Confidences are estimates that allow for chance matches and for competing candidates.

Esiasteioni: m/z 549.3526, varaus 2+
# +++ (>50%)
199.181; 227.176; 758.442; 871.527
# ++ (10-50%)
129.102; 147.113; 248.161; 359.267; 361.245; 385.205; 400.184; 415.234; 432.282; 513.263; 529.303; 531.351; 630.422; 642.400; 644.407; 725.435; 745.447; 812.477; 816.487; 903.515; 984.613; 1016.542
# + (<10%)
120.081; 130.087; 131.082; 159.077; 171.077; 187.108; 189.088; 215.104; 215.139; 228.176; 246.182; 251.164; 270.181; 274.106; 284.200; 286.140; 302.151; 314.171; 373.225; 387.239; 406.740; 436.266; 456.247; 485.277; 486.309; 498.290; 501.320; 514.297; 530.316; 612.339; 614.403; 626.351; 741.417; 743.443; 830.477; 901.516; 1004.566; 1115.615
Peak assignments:
- 147.11: y1+ +K
- 246.18: y2+ +V
- 359.27: y3+ +I
- 758.44: y7+
- 871.53: y8+ +I
- 436.27: y8++
- 984.61: y9+ +L
- 227.18: b2+ +LL
- 626.35: b6+
- 129.10: y1-H2O+
- 130.09: y1-NH3+
- 741.42: y7-NH3+
- 199.18: a2+
- 284.20: int. GII
- 286.14: int. DGI
- 400.18: int. INDG
- 456.25: int. LIND
Matches:
- LLINDGIIVK | high, 99%
Elemental formula: C51H92N12O14
Calculated monoisotopic mass: 1096.6856 Da
Precursor error: +4.6 ppm
Matched intensity: 42%
Cleavages seen: 7 of 9
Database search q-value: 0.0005
From protein: Large ribosomal subunit protein eL19 (rpl19e, Q6LXD5)
Taxon: Methanococcus maripaludis
Probably mixed in: KVGPFLTSADVVAITK [z=3] - y2+ 248.16, y3+ 361.25, y4+ 432.28, y5+ 531.35, y6+ 630.42, b6+ 642.40, b7+ 743.44, y7+ 745.45, y8+ 816.49, b8+ 830.48, b9+ 901.52, y9+ 903.52, y10+ 1004.57, b10+ 1016.54, b11+ 1115.62

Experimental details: The study's record names Nitratidesulfovibrio vulgaris str. Hildenborough and Methanococcus maripaludis S2. The sample: treatment: monoculture; material: whole cells; medium: CCMA medium, anaerobic, 37 °C; time: stationary phase. Enzyme used for proteolysis: trypsin. Mass spectrometer: Orbitrap Exploris 480. Fragmentation method: HCD.